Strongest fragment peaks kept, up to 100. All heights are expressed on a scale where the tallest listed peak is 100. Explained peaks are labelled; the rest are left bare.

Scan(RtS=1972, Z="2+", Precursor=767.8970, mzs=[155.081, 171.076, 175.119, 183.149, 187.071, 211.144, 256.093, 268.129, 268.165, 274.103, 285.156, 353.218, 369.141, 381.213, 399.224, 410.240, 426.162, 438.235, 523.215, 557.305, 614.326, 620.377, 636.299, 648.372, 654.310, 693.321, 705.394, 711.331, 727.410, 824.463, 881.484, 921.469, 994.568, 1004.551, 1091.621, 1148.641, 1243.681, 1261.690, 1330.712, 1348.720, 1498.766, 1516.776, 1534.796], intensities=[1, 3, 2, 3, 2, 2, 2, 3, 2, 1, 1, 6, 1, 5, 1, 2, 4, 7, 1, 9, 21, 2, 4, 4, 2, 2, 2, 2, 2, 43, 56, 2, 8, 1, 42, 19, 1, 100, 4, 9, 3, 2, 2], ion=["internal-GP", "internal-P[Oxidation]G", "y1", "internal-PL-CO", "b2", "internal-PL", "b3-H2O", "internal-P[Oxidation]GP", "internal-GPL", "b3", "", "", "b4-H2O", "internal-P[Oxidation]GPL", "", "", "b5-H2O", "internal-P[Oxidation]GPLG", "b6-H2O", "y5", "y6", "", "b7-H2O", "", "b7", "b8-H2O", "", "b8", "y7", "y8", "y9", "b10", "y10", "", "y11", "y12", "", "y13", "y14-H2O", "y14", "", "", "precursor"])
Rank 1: EGSP[Oxidation]GPLGPIGP[Oxidation]P[Oxidation]GVR - moderate, 75%
Neutral mass: 1533.779 Da

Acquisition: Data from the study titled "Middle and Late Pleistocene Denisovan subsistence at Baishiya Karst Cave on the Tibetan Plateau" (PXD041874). Conditions of this sample: material: bone; setting: modern reference specimen. Protease used: trypsin. Instrument for these spectra: Orbitrap Exploris 480.